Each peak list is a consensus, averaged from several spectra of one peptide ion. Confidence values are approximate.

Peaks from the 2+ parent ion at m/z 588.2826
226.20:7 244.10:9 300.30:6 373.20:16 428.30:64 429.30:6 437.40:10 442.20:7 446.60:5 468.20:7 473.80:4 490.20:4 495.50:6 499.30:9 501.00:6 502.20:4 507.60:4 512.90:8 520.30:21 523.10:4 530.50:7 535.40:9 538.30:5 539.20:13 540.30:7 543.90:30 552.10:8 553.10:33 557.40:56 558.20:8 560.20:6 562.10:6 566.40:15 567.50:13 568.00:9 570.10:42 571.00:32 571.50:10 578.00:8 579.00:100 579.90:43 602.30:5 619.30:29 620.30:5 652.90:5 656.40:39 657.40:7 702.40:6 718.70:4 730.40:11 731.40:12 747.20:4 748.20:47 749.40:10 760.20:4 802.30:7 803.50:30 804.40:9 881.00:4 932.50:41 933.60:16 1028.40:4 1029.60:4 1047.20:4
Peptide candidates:
1. NEEFVEPPSK: 0.99
Share of listed intensity explained: 50%
Backbone bonds with an ion: 6 of 9
Protein match: Helicase sen1 (sen1, Q92355)
Annotation:
226.20 7 b2-H2O
244.10 9 b2
300.30 6 ?
373.20 16 b3
428.30 64 y4
429.30 6 y4 13C
437.40 10 ?
442.20 7 ?
446.60 5 ?
468.20 7 ?
473.80 4 ?
490.20 4 ?
495.50 6 ?
499.30 9 ?
501.00 6 ?
502.20 4 ?
507.60 4 ?
512.90 8 ?
520.30 21 b4
523.10 4 ?
530.50 7 ?
535.40 9 ?
538.30 5 ?
539.20 13 ?
540.30 7 ?
543.90 30 ?
552.10 8 ?
553.10 33 ?
557.40 56 y5
558.20 8 ?
560.20 6 ?
562.10 6 ?
566.40 15 ?
567.50 13 ?
568.00 9 ?
570.10 42 ?
571.00 32 ?
571.50 10 ?
578.00 8 ?
579.00 100 precursor-H2O^2+
579.90 43 ?
602.30 5 b5-NH3
619.30 29 b5
620.30 5 b5 13C
652.90 5 ?
656.40 39 y6
657.40 7 y6 13C
702.40 6 ?
718.70 4 ?
730.40 11 b6-H2O
731.40 12 b6-NH3
747.20 4 ?
748.20 47 ?
749.40 10 ?
760.20 4 ?
802.30 7 ?
803.50 30 y7
804.40 9 y7 13C
881.00 4 ?
932.50 41 y8
933.60 16 y8 13C
1028.40 4 ?
1029.60 4 b9
1047.20 4 ?

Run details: Sample organism: Schizosaccharomyces pombe. Note that fragmentation was by CID. MS2 resolution: low (0.5 m/z tolerance).